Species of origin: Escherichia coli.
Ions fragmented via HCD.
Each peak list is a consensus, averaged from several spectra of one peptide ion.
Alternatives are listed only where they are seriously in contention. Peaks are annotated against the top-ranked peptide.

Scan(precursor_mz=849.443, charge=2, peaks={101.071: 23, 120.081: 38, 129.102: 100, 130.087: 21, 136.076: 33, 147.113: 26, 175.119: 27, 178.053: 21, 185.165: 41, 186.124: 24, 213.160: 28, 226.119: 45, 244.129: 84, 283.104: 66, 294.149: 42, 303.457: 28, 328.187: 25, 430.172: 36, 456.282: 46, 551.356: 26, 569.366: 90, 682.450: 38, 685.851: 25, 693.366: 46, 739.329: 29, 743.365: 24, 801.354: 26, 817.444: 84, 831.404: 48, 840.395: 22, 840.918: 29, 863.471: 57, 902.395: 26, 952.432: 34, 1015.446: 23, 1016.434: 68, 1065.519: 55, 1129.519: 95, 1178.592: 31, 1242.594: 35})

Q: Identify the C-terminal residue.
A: Lysine (K).

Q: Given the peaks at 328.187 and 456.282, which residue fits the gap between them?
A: The spacing of 128.095 matches lysine (K), whose residue mass is 128.095.

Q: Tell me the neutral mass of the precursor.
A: Applying (m/z − 1.00728) × 2 yields 1696.871 Da.

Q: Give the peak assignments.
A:
m/z 129.102: y(1)-18
m/z 130.087: y(1)-17
m/z 136.076: immonium Y
m/z 147.113: y(1)
m/z 185.165: a(2)
m/z 213.160: b(2)
m/z 244.129: int. DK
m/z 294.149: y(2)
m/z 328.187: b(3)
m/z 456.282: b(4)
m/z 551.356: b(5)-18
m/z 569.366: b(5)
m/z 682.450: b(6)
m/z 685.851: y(11)^2
m/z 739.329: y(6)
m/z 743.365: y(12)^2
m/z 817.444: parent-64^2
m/z 902.395: y(7)
m/z 952.432: y(8)-64
m/z 1016.434: y(8)
m/z 1065.519: y(9)-64
m/z 1129.519: y(9)
m/z 1178.592: y(10)-64
m/z 1242.594: y(10)

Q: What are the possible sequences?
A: VLDKILNYTNTEM(ox)K
ID confidence: very high
Also possible: none

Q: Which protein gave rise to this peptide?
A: Uncharacterized lipoprotein YdcL (ydcL, P64451), residues 89 to 102.

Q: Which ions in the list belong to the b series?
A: b2, b3, b4, b5 and b6.

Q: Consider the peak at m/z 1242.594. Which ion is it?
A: For m/z 1242.594, the assignment is y(10): the last 10 residues (ILNYTNTEMK), charge 1+.

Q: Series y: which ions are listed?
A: y1, y2, y6, y7, y8, y9, y10, y11 and y12.